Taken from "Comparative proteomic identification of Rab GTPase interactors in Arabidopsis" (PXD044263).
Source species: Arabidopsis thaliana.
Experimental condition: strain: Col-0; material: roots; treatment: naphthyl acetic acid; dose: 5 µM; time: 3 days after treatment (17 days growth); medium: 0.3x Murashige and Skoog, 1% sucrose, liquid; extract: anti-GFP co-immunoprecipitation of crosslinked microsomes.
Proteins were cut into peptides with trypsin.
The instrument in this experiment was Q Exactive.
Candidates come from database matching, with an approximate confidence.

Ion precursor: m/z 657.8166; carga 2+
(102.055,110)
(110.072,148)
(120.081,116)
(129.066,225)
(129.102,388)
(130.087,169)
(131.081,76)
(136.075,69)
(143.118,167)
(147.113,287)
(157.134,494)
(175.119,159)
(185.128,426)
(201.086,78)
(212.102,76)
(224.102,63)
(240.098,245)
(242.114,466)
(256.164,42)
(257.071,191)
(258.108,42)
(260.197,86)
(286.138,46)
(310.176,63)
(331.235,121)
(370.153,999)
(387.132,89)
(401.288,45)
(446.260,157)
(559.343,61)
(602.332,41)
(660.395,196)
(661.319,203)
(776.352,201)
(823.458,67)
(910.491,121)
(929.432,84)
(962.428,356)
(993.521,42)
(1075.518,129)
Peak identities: y1 (147.113), y2 (260.197), y3 (331.235), y4 (446.260), y5 (559.343), y6 (660.395), y7 (823.458), y8 (910.491), b2 (258.108), y1-18 (129.102), y1-17 (130.087), y9-64 (993.521), b2-18 (240.098), b3-18 (387.132), a1 (102.055), immonium Y (136.075)
Proposed peptide: EQM(ox)SYTIDALK, 99%
Modifications: oxidation on M3; Formula: C56H91N13O21S; Calculated monoisotopic mass: 1313.6173 Da; Precursor mass error: +1.0 ppm; Share of listed intensity explained: 31%; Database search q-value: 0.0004; Residues the ladder does not order: E1-Q2